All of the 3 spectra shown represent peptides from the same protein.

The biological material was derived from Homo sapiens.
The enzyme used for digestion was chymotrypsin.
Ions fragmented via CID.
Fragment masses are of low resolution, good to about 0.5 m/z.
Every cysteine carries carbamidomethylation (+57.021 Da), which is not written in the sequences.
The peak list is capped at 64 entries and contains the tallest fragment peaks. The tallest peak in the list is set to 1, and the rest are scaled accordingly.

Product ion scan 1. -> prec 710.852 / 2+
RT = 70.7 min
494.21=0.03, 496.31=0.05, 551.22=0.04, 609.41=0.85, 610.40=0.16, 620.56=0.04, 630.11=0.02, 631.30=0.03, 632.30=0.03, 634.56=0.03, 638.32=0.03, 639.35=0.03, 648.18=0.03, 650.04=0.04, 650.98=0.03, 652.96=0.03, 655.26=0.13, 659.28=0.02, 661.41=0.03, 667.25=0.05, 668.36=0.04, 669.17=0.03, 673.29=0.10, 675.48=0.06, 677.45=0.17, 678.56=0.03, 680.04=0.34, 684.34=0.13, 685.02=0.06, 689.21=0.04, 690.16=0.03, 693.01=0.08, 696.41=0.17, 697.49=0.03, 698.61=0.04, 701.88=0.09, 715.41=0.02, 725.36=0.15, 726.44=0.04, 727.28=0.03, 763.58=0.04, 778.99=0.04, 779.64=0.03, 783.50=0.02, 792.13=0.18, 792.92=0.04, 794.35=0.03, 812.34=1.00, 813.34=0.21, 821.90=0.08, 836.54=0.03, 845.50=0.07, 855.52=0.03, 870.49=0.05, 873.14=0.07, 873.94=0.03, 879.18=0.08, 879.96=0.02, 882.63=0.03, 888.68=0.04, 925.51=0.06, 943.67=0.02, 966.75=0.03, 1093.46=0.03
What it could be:
* IVDPAISSSGPAGSY (confidence 99%)
Annotated peaks: y5 494.21, b5 496.31, y6 551.22, b6 609.41, b6 isotope 610.40, y7 638.32, b7 696.41, b7 isotope 697.49, prec-H2O^2 701.88, y8 725.36, y8 isotope 726.44, b8 783.50, y9-H2O 794.35, y9 812.34, y9 isotope 813.34, b9 870.49, y10 925.51, y12 1093.46

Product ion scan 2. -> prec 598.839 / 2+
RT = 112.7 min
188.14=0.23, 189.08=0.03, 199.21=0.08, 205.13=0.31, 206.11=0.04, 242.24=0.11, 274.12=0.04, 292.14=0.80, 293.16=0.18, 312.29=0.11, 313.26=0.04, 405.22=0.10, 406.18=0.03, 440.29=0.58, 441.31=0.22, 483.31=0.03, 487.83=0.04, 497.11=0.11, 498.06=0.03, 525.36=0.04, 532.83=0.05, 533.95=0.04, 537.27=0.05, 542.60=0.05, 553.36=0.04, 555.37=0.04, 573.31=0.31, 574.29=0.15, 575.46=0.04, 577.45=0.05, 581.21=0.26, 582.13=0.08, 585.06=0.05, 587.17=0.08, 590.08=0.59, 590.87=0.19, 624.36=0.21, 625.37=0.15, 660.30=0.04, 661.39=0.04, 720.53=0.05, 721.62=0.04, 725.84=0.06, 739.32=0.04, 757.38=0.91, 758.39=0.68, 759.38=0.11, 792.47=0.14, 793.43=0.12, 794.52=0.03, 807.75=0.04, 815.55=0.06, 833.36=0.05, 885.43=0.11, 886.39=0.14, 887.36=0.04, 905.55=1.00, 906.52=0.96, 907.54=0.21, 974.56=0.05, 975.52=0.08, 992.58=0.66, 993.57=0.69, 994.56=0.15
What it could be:
* VVLQPSPALSW (confidence 99%)
Annotated peaks: b2 199.21, y1 205.13, y2-H2O 274.12, y2 292.14, b3 312.29, y3 405.22, y3 isotope 406.18, b4 440.29, b4 isotope 441.31, b5 537.27, y5-H2O 555.37, y5 573.31, y5 isotope 574.29, prec-H2O^2 590.08, b6 624.36, y6 660.30, y7-H2O 739.32, y7 757.38, b8 792.47, y8 885.43, b9 905.55, b10-H2O 974.56, b10-NH3 975.52, b10 992.58

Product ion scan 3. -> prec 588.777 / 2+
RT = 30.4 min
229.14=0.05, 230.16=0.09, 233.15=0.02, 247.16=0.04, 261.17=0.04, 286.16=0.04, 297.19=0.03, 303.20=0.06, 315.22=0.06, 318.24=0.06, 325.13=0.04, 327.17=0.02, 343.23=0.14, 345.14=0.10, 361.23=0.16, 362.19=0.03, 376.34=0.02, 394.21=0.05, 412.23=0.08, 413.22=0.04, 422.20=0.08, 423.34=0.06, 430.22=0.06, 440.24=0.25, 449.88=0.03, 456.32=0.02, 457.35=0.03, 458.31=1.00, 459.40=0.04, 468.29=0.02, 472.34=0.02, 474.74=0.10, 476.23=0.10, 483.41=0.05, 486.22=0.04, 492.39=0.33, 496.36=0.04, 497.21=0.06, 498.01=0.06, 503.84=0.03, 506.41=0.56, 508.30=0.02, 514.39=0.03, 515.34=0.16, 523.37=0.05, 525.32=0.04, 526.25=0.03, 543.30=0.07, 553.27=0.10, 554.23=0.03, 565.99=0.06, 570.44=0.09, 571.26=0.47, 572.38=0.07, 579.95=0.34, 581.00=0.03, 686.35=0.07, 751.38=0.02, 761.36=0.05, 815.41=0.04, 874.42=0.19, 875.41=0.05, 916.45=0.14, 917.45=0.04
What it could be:
* METENRLHF (confidence 99%)
Annotated peaks: a2 233.15, b2 261.17, y2 303.20, b3-NH3 345.14, b3 362.19, b8^2 506.41, prec-H2O^2 579.95, y5 686.35, b6 761.36, y6 815.41, b7 874.42, b7 isotope 875.41, y7 916.45, y7 isotope 917.45

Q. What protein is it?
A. Lysosomal alpha-glucosidase (GAA, P10253).

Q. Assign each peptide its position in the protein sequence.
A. METENRLHF (173-181), VVLQPSPALSW (320-330), IVDPAISSSGPAGSY (441-455).

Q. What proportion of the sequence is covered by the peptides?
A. The sequence coverage is 35 of 952 residues, equal to 4%.